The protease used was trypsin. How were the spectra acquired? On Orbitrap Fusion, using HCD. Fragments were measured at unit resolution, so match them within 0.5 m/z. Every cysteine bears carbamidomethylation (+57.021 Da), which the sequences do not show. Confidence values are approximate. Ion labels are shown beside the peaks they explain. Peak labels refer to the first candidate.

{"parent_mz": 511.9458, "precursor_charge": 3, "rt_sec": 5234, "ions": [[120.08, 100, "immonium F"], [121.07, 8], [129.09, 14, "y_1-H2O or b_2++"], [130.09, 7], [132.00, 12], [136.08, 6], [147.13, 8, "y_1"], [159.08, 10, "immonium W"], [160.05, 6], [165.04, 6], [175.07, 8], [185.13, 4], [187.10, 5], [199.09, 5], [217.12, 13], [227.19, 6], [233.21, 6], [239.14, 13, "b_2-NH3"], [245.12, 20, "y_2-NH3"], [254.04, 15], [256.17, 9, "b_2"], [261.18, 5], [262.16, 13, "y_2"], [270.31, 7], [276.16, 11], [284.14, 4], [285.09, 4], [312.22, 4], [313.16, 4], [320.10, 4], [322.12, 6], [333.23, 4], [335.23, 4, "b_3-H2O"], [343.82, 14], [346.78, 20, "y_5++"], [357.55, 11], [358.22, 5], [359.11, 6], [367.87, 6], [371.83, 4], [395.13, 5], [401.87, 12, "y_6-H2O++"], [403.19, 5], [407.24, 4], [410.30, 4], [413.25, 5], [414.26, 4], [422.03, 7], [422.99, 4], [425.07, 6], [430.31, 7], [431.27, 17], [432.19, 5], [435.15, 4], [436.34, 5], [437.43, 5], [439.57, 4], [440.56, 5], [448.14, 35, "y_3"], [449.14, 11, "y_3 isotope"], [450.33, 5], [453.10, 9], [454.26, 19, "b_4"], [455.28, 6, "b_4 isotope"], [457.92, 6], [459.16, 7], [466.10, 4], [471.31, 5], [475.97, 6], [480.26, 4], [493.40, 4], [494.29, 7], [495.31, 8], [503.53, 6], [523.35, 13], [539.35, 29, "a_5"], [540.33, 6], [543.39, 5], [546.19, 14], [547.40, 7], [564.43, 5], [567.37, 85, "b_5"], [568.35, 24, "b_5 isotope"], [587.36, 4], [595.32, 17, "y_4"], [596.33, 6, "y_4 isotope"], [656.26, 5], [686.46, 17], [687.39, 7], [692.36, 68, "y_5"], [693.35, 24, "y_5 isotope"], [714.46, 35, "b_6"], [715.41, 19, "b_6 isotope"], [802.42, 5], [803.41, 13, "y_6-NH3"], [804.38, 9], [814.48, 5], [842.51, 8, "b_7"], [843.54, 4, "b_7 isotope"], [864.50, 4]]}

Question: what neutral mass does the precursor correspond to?
1532.816 Da, from (m/z − 1.00728) × 3.

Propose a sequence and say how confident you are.
* VRPTLFQPFWDK (confidence 99%)

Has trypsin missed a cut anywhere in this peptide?
Zero missed sites.

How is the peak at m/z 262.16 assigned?
The peak at m/z 262.16 is assigned to y_2, which represents the last 2 residues (DK), charge 1+.

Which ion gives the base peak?
The ion immonium F accounts for m/z 120.08: the immonium ion of phenylalanine.